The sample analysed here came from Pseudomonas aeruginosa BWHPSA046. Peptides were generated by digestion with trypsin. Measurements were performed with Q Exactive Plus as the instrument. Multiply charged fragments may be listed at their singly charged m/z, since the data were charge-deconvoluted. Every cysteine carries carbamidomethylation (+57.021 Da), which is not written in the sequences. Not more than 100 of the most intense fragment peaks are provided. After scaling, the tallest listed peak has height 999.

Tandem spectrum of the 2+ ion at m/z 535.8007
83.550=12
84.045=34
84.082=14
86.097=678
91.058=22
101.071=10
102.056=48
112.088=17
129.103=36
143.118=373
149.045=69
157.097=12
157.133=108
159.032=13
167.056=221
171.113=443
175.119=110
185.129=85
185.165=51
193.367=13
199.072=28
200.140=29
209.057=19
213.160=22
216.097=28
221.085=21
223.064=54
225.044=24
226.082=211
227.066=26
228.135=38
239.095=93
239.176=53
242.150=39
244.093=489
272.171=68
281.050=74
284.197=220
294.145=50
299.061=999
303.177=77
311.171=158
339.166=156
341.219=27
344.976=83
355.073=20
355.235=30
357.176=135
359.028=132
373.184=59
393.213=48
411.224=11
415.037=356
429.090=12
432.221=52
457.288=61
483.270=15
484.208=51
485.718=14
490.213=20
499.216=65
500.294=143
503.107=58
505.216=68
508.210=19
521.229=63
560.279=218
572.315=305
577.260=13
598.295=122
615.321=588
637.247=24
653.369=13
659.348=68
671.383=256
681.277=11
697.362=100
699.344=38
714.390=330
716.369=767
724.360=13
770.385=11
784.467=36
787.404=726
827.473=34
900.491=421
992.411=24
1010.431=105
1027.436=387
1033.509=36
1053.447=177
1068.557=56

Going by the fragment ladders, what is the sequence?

The precursor appears at m/z 535.8007 with charge 2+; its neutral mass is 1069.587 Da.

Series: y; read from: C-terminus; start: water plus a proton (19.018):
y1 175.119: +156.101 = R
y2 303.177: +128.058 = Q
y3 432.221: +129.044 = E
y4 560.279: +128.058 = Q
y5 659.348: +99.069 = V
y6 716.369: +57.021 = G
y7 787.404: +71.035 = A
y8 900.491: +113.087 = L/I
Gap from the last y ion to MH+: 170.10 = a gap that may be A + V, or G + L/I (this step gives no order)

Here is the b series, read from the N-terminus and starting from a proton (1.007):
b2 171.113: +170.106 = a gap that may be A + V, or G + L/I (this step gives no order)
b3 284.197: +113.084 = L/I
b4 355.235: +71.038 = A

The steps fix [gap 170.106]LAGVQEQR, where a mass stands for residues that they leave open. L is written for L/I.

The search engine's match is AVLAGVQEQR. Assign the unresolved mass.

170.106 = AV (calculated 170.106)
Its calculated mass is 1069.588 Da, and the precursor gives 1069.587.

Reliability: very strong, 99%
Peak identities: immonium E-H2O at 84.045, immonium L/I at 86.097, immonium Q at 101.071, immonium E at 102.056, immonium R-NH3 at 112.088, a2 at 143.118, b2 at 171.113, y1 at 175.119, internal AGV at 228.135, internal LAG at 242.150, b3 at 284.197, y2 at 303.177, internal VQE-H2O at 339.166, internal VLAG at 341.219, b4 at 355.235, internal VQE at 357.176, y3 at 432.221, y4 at 560.279, y5 at 659.348, y6-NH3 at 699.344, y6 at 716.369, y7-NH3 at 770.385, y7 at 787.404, y8 at 900.491